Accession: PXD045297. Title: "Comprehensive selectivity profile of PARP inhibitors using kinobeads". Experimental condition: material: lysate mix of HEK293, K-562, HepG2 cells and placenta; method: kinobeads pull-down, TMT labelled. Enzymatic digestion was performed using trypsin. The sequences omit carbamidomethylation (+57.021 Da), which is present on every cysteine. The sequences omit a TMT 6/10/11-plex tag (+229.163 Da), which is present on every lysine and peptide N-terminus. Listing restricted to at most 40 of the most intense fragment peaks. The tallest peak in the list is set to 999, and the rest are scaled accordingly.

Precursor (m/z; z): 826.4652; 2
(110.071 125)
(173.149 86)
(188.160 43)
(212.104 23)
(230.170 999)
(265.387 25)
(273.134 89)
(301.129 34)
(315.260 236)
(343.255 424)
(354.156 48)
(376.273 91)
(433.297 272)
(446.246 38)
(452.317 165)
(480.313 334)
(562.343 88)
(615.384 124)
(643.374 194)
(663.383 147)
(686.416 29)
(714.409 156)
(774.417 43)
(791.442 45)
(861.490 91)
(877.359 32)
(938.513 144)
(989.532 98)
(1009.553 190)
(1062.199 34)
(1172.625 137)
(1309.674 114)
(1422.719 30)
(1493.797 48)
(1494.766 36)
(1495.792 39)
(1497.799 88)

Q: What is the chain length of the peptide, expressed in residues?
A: Length: 10 residues.

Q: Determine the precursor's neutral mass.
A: With 1.00728 as the proton mass, (m/z − 1.00728) × 2 = 1650.916 Da.

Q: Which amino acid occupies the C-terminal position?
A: Lysine, symbol K.

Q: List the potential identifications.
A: LHYAFQTEGK
ID confidence: confident

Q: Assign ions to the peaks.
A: 376.27: y1+, 433.30: y2+, 562.34: y3+, 663.38: y4+, 791.44: y5+, 938.51: y6+, 1009.55: y7+, 1172.63: y8+, 1309.67: y9+, 343.26: b1+, 480.31: b2+, 643.37: b3+, 714.41: b4+, 861.49: b5+, 989.53: b6+, 774.42: y5-NH3+, 315.26: a1+, 452.32: a2+, 615.38: a3+, 686.42: a4+, 273.13: int(HY-CO), 301.13: int(HY), 110.07: immonium H, 230.17: intact tag

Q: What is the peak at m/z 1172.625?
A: The peak at m/z 1172.625 is the ion y8+, which here means the last 8 residues (YAFQTEGK), charge 1+.

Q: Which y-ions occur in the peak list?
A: y1, y2, y3, y4, y5, y6, y7, y8 and y9.

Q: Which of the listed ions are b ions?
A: b1, b2, b3, b4, b5 and b6.